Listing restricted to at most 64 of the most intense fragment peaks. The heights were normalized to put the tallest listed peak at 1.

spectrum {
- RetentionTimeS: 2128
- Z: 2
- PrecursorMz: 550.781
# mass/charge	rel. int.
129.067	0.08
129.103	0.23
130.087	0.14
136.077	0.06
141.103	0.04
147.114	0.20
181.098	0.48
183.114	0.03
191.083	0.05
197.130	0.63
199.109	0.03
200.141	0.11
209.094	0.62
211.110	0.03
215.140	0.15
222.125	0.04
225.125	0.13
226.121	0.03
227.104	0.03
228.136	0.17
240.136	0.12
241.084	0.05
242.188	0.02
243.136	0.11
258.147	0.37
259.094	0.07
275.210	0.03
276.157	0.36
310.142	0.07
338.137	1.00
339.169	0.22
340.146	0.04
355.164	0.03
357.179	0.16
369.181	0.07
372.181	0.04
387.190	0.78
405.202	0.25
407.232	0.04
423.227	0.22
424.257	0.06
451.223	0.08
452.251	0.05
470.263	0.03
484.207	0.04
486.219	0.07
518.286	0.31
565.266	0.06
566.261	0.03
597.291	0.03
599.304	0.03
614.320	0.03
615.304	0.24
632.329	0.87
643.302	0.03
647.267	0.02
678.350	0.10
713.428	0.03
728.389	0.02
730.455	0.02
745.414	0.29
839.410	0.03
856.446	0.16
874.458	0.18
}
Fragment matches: 147.114 [y1+], 276.157 [y2+], 405.202 [y3+], 518.286 [y4+], 632.329 [y5+], 745.414 [y6+], 874.458 [y7+], 227.104 [b2+], 129.103 [y1-H2O+], 130.087 [y1-NH3+], 258.147 [y2-H2O+], 387.190 [y3-H2O+], 614.320 [y5-H2O+], 615.304 [y5-NH3+], 728.389 [y6-NH3+], 856.446 [y7-H2O+], 209.094 [b2-H2O+], 338.137 [b3-H2O+], 451.223 [b4-H2O+], 565.266 [b5-H2O+], 678.350 [b6-H2O+], 199.109 [a2+], 200.141 [int(IN-CO)], 215.140 [int(EI-CO)], 225.125 [int(EI-H2O)], 228.136 [int(IN)], 241.084 [int(EE-H2O)], 243.136 [int(EI)], 259.094 [int(EE)], 339.169 [int(EIN-H2O)], 357.179 [int(EIN)], 372.181 [int(IEE)], 470.263 [int(EINI)], 486.219 [int(NIEE)]
Matches:
1. EPEINIEEK, confident, 99%
Elemental formula: C47H77N11O19; Intensity explained: 76%; Precursor neutral mass: 1099.547 Da

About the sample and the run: Species: Homo sapiens. For digestion, trypsin was used. Fragmentation mode: HCD.